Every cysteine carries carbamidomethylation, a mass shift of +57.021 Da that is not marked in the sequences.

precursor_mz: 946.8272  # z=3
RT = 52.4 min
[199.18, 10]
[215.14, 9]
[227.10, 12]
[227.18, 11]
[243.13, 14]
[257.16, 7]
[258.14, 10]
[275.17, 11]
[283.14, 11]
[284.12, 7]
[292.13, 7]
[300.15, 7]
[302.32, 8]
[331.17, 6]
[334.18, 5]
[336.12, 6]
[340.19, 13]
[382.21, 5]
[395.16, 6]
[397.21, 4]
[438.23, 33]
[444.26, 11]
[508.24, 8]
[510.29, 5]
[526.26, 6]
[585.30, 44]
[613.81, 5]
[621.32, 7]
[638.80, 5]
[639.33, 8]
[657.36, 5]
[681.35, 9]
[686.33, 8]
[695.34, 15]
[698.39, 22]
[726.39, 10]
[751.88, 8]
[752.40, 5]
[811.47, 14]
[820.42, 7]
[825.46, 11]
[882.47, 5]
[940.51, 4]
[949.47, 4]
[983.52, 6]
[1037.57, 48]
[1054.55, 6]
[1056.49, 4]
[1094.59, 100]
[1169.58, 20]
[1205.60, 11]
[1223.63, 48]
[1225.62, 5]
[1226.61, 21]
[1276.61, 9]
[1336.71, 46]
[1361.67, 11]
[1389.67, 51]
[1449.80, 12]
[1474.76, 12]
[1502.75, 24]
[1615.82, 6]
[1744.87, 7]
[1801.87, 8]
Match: ISSRPGQVGTADGYILEGPELLFYQK
P(correct): 0.99
Other candidates: none found
PTMs: none
Formula: C129H200N32O40
Calculated monoisotopic mass: 2837.4600 Da
Precursor error: -0.1 ppm
Matched intensity: 88%
Bond coverage: 19 of 25
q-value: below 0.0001
Protein: 40S ribosomal protein S8 (QR46_4278, A0A132NNS7)
Measured neutral mass: 2837.460 Da
Order not fixed by the main ion series: I1-R4, P5-Q7, Q25-K26
Peak labels:
[199.18, 10] internal-IL-CO
[215.14, 9] internal-LE-CO
[227.10, 12] internal-PE
[227.18, 11] internal-IL
[243.13, 14] internal-LE
[257.16, 7] y2-H2O
[258.14, 10] y2-NH3
[275.17, 11] y2
[283.14, 11] internal-PGQ
[284.12, 7] internal-EGP
[292.13, 7] internal-YQ
[300.15, 7] internal-LEG
[302.32, 8] unknown
[331.17, 6] internal-SSR
[334.18, 5] internal-GYI
[336.12, 6] internal-DGY
[340.19, 13] internal-PEL
[382.21, 5] internal-PGQV
[395.16, 6] unknown
[397.21, 4] internal-LEGP
[438.23, 33] y3
[444.26, 11] b4
[508.24, 8] unknown
[510.29, 5] unknown
[526.26, 6] unknown
[585.30, 44] y4
[613.81, 5] b13²⁺
[621.32, 7] unknown
[638.80, 5] unknown
[639.33, 8] unknown
[657.36, 5] unknown
[681.35, 9] y5-NH3
[686.33, 8] b14-H2O²⁺
[695.34, 15] b14²⁺
[698.39, 22] y5
[726.39, 10] b7
[751.88, 8] b15²⁺
[752.40, 5] unknown
[811.47, 14] y6
[820.42, 7] unknown
[825.46, 11] b8
[882.47, 5] b9
[940.51, 4] y7
[949.47, 4] unknown
[983.52, 6] b10
[1037.57, 48] y8
[1054.55, 6] b11
[1056.49, 4] unknown
[1094.59, 100] y9
[1169.58, 20] b12
[1205.60, 11] y10-H2O
[1223.63, 48] y10
[1225.62, 5] unknown
[1226.61, 21] b13
[1276.61, 9] unknown
[1336.71, 46] y11
[1361.67, 11] unknown
[1389.67, 51] b14
[1449.80, 12] y12
[1474.76, 12] a15
[1502.75, 24] b15
[1615.82, 6] b16
[1744.87, 7] b17
[1801.87, 8] b18

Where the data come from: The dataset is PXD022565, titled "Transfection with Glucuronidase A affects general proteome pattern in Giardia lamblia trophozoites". The biological material was derived from Giardia duodenalis assemblage B. The enzyme used for digestion was trypsin. Mass spectrometer Q Exactive HF, fragmentation HCD.